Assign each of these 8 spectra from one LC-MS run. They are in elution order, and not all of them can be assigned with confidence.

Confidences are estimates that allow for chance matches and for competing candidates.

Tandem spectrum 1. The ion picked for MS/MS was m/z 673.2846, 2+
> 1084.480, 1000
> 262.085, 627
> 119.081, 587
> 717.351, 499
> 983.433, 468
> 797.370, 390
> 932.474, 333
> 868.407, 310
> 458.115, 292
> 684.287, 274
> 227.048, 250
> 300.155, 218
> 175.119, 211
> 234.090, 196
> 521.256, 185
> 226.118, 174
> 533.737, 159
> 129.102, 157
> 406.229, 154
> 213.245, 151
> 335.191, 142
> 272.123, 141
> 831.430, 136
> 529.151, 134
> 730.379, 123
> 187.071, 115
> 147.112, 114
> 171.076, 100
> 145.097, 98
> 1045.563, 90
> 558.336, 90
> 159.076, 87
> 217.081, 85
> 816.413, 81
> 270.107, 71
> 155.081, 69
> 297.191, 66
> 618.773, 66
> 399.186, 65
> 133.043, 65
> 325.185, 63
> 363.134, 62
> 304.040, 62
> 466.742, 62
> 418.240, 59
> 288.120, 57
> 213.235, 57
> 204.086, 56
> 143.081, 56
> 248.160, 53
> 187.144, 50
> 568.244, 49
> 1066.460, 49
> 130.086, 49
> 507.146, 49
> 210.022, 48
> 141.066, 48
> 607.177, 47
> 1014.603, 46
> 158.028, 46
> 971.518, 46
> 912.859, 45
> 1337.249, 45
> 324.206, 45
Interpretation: TC(+57.02)TDALM(+31.99)DASTK
ID confidence: good, 90%
Explained intensity: 53%
Bond coverage: 10 of 11
Source protein: Major yolk protein (2, A0A2B4SFK3)
Precursor neutral mass: 1344.555 Da
Stretches of unproven order: T1-C2
Peak annotations: 129.102 is y1-H2O, 130.086 is y1-NH3, 133.043 is immonium C(cam), 141.066 is int AS-H2O, 147.112 is y1, 159.076 is int AS, 187.071 is int DA, 217.081 is int TD, 234.090 is a2, 248.160 is y2, 262.085 is b2, 270.107 is int TDA-H2O, 288.120 is int TDA, 300.155 is int DAL, 335.191 is y3, 363.134 is b3, 399.186 is y7++, 406.229 is y4, 521.256 is y5, 533.737 is y10-H2O++, 684.287 is y6, 797.370 is y7, 868.407 is y8, 983.433 is y9, 1066.460 is y10-H2O, 1084.480 is y10

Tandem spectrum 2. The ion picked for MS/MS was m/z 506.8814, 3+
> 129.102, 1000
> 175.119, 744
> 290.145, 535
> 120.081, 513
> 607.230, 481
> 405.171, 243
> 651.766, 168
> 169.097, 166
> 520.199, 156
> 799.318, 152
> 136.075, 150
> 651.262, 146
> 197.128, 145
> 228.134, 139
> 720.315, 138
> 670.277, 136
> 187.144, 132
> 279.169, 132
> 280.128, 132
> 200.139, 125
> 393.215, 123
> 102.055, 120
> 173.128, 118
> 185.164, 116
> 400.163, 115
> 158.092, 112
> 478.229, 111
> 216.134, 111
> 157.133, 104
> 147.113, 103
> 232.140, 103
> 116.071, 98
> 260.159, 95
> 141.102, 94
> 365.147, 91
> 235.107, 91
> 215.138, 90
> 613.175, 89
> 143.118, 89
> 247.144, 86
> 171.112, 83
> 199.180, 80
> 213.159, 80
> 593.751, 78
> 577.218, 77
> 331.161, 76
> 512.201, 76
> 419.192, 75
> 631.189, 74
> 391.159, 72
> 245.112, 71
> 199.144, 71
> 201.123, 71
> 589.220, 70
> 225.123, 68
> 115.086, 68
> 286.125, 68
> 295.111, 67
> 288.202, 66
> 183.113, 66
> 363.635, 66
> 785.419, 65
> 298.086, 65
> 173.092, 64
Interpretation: unassigned
Precursor neutral mass: 1517.622 Da

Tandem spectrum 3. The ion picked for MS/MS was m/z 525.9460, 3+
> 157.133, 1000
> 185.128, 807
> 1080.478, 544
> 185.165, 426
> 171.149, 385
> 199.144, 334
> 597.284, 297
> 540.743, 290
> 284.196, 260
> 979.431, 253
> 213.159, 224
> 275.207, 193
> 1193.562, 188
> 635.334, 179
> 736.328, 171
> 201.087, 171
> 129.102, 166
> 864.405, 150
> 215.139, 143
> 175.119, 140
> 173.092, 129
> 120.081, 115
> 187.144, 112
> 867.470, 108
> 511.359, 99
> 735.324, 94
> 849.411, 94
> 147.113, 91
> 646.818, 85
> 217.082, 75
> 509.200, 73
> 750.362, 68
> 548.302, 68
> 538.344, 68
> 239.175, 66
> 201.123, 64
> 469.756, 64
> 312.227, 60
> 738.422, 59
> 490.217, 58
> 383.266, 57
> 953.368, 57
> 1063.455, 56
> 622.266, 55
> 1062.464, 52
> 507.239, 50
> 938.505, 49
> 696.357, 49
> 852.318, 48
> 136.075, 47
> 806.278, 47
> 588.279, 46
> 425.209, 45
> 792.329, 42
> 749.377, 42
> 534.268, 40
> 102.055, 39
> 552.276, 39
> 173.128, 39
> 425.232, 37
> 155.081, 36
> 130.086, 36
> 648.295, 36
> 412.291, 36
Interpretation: ALVVITDNN(+0.98)SGTDKK
ID confidence: tentative, 50%
Close rivals: ALVVITDN(+0.98)NSGTDKK (tentative, 45%)
Source protein: Hemicentin-like protein (g11674, M1HHN9)
Precursor neutral mass: 1574.816 Da
Peak annotations for the first candidate: 129.102 is y1-H2O, 130.086 is y1-NH3, 147.113 is y1, 157.133 is a2, 171.149 is int VV-CO, 185.128 is b2, 185.165 is int LV-CO, 187.144 is int IT-CO, 199.144 is int VV, 213.159 is int LV, 215.139 is int IT, 217.082 is int TD, 275.207 is y2, 284.196 is b3, 312.227 is int LVV, 383.266 is b4, 490.217 is y9++, 540.743 is y10++, 548.302 is y5, 588.279 is y11-H2O++, 597.284 is y11++, 635.334 is y6, 646.818 is y12++, 696.357 is y13++, 750.362 is y7, 864.405 is y8, 979.431 is y9, 1062.464 is y10-H2O, 1063.455 is y10-NH3, 1080.478 is y10, 1193.562 is y11

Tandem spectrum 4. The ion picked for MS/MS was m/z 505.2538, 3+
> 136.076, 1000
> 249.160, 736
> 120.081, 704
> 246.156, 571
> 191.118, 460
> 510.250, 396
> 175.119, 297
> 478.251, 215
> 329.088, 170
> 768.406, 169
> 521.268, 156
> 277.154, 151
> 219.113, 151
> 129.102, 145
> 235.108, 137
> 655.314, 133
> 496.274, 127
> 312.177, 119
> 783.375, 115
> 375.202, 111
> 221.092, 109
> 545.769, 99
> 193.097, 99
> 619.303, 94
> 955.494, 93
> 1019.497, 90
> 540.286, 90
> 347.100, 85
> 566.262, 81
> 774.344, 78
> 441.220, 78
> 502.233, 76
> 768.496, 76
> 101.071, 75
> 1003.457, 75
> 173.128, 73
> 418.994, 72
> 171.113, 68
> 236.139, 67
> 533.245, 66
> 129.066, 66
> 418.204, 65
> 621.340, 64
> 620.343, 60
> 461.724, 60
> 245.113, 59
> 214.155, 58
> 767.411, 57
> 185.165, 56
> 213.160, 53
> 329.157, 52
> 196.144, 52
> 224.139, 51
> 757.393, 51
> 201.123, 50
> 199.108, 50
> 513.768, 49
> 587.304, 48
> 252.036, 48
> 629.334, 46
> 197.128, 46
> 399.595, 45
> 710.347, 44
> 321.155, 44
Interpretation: YIFAPTQM(+15.99)KGN(+0.98)AR
ID confidence: firm, 98%
Explained intensity: 62%
Bond coverage: 7 of 12
Source protein: Vitellogenin (AWC38_SpisGene2954, A0A2B4SSW5)
Precursor neutral mass: 1512.740 Da
Stretches of unproven order: Y1-I2, T6-K9, G10-N11
Peak annotations: 101.071 is immonium Q, 120.081 is immonium F, 136.076 is immonium Y, 171.113 is int PT-CO, 175.119 is y1, 191.118 is int FA-CO, 199.108 is int PT, 219.113 is int FA, 246.156 is y2, 249.160 is a2, 277.154 is b2, 418.204 is y4, 461.724 is y8++, 478.251 is y9-CH4SO++, 510.250 is y9++, 513.768 is y10-CH4SO++, 545.769 is y10++, 587.304 is y11-CH4SO++, 619.303 is y11++, 629.334 is y6-CH4SO, 757.393 is y7-CH4SO, 955.494 is y9-CH4SO, 1019.497 is y9

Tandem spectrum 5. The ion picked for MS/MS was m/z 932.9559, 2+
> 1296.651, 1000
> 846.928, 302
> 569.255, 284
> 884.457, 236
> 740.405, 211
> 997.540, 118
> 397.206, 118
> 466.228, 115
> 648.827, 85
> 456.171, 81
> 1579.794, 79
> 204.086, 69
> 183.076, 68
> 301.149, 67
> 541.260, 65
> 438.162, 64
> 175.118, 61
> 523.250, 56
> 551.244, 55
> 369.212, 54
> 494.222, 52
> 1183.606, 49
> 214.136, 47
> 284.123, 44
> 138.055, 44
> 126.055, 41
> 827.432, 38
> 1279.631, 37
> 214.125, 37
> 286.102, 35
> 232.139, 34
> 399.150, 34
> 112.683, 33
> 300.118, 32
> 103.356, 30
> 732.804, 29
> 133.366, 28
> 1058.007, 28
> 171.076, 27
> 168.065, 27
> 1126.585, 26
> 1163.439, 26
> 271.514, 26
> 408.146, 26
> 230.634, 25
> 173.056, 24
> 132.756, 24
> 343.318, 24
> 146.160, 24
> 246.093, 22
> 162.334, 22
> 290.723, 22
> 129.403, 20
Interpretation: DGP(+15.99)P(+15.99)GLP(+15.99)GEIGSP(+15.99)GPQGIR
ID confidence: fair, 70%
Precursor neutral mass: 1863.897 Da
Peak annotations: 171.076 is int GP(+15.99), 173.056 is b2, 175.118 is y1, 284.123 is int GP(+15.99)P(+15.99), 286.102 is b3, 300.118 is int P(+15.99)GE, 397.206 is int P(+15.99)P(+15.99)GL, 399.150 is b4, 438.162 is b5-H2O, 456.171 is b5, 541.260 is a6, 551.244 is b6-H2O, 569.255 is b6, 648.827 is y13++, 740.405 is y7, 827.432 is y8, 846.928 is y17++, 884.457 is y9, 997.540 is y10, 1126.585 is y11, 1183.606 is y12, 1279.631 is y13-NH3, 1296.651 is y13, 1579.794 is y16

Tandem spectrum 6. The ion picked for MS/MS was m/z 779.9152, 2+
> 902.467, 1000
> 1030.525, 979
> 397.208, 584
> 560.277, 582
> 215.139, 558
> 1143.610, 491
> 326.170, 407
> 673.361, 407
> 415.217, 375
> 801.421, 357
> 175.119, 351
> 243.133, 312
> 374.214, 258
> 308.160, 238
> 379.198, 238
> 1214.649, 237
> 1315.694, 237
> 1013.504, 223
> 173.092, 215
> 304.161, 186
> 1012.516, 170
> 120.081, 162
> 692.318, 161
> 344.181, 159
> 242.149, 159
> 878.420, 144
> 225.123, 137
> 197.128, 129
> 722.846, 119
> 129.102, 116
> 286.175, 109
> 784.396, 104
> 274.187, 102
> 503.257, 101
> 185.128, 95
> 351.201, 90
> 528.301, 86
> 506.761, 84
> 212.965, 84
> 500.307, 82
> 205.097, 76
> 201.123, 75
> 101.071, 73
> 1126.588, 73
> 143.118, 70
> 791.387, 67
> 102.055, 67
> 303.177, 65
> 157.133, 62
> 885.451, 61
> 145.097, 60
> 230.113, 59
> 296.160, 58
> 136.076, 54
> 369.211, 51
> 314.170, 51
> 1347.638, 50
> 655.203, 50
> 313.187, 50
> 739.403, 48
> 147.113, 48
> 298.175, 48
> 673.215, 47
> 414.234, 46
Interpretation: EITALQTQLGEAQR with an M+1 precursor
ID confidence: firm, 99%
Explained intensity: 79%
Bond coverage: 12 of 13
Precursor neutral mass: 1557.816 Da (M+1 peak)
Stretches of unproven order: E1-I2
Peak annotations: 101.071 is immonium Q, 102.055 is a1, 145.097 is int TA-CO, 157.133 is int AL-CO, 173.092 is int TA, 175.119 is y1, 185.128 is int AL, 215.139 is a2, 225.123 is b2-H2O, 230.113 is int QT, 242.149 is int LQ, 243.133 is b2, 286.175 is int ITA, 303.177 is y2, 313.187 is int ALQ, 326.170 is b3-H2O, 344.181 is b3, 374.214 is y3, 397.208 is b4-H2O, 414.234 is int TALQ, 415.217 is b4, 500.307 is a5, 503.257 is y4, 506.761 is y9-H2O++, 528.301 is b5, 560.277 is y5, 673.361 is y6, 739.403 is b7-H2O, 784.396 is y7-NH3, 801.421 is y7, 902.467 is y8, 1012.516 is y9-H2O, 1013.504 is y9-NH3, 1030.525 is y9, 1126.588 is y10-NH3, 1143.610 is y10, 1214.649 is y11, 1315.694 is y12

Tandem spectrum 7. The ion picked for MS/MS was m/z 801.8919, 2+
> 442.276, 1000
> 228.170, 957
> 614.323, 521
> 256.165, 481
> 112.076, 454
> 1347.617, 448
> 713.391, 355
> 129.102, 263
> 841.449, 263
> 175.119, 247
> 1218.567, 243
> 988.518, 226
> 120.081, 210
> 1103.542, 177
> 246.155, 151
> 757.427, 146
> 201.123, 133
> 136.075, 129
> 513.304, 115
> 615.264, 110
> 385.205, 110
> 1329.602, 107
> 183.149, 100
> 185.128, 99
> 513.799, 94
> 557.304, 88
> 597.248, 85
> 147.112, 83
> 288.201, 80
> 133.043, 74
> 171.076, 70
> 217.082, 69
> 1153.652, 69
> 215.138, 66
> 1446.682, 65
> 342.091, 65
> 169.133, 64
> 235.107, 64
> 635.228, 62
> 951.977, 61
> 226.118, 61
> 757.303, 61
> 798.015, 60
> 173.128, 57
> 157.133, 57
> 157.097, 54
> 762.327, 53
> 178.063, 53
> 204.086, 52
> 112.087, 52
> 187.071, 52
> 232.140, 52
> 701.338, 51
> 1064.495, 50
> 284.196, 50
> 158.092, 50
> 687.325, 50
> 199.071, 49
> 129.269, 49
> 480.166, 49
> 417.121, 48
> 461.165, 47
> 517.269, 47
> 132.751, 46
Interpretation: K(+27.99)VEDDFQVGDPVAR
ID confidence: good, 85%
Close rivals: (+27.99)-KVEDDFQVGDPVAR (speculative, 5%)
Explained intensity: 67%
Bond coverage: 12 of 13
Source protein: Protocadherin Fat 4 (FAT4, A0A2B4T2G2)
Precursor neutral mass: 1601.769 Da
Stretches of unproven order: P11-V12
Peak annotations for the first candidate: 112.087 is immonium R-NH3, 120.081 is immonium F, 129.102 is a1, 157.097 is int VG, 158.092 is y1-NH3, 175.119 is y1, 228.170 is a2, 246.155 is y2, 256.165 is b2, 385.205 is b3, 442.276 is y4, 557.304 is y5, 597.248 is b5-H2O, 614.323 is y6, 615.264 is b5, 713.391 is y7, 762.327 is b6, 841.449 is y8, 988.518 is y9, 1103.542 is y10, 1218.567 is y11, 1329.602 is y12-H2O, 1347.617 is y12, 1446.682 is y13

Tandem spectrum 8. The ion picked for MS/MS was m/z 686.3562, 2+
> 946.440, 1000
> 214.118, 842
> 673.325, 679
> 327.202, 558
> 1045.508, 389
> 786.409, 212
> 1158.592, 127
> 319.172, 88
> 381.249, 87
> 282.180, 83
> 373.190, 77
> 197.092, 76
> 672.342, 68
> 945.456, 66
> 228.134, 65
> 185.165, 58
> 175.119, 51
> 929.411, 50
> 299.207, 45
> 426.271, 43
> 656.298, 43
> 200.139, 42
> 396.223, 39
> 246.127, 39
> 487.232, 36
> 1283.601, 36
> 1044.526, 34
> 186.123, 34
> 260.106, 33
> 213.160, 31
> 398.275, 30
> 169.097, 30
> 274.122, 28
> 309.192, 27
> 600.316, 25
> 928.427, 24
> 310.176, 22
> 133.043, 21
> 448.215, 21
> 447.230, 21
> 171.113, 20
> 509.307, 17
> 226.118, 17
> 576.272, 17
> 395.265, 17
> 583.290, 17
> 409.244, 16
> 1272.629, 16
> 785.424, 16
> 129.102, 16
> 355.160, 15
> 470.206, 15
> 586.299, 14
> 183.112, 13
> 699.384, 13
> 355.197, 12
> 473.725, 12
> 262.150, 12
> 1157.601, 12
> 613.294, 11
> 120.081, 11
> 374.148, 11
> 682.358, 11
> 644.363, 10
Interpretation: VNLVC(+57.02)LPQQ(+0.98)GSR
ID confidence: tentative, 60%
Close rivals: VNLVC(+57.02)LPQ(+0.98)QGSR (tentative, 40%)
Source protein: Transmembrane protease serine 9 (TMPRSS9, A0A2B4SA38)
Precursor neutral mass: 1370.698 Da
Peak annotations for the first candidate: 133.043 is immonium C(cam), 175.119 is y1, 185.165 is int LV-CO, 186.123 is a2, 197.092 is b2-NH3, 200.139 is int NL-CO, 213.160 is int LV, 214.118 is b2, 226.118 is int PQ, 228.134 is int NL, 246.127 is int C(+57.02)L-CO, 260.106 is int VC(+57.02), 262.150 is y2, 274.122 is int C(+57.02)L, 299.207 is a3, 309.192 is b3-H2O, 310.176 is b3-NH3, 319.172 is y3, 327.202 is b3, 355.160 is int PQQ(+0.98), 373.190 is int LVC(+57.02), 398.275 is a4, 409.244 is b4-NH3, 426.271 is b4, 448.215 is y4, 473.725 is y8++, 487.232 is int NLVC(+57.02), 576.272 is y5, 586.299 is b5, 656.298 is y6-NH3, 673.325 is y6, 682.358 is b6-NH3, 699.384 is b6, 786.409 is y7, 928.427 is y8-H2O, 929.411 is y8-NH3, 946.440 is y8, 1045.508 is y9, 1158.592 is y10, 1272.629 is y11

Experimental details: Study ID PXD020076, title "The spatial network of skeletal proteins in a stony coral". organism=Stylophora pistillata. Proteins were subjected to digestion with trypsin. Instrument | Q Exactive HF.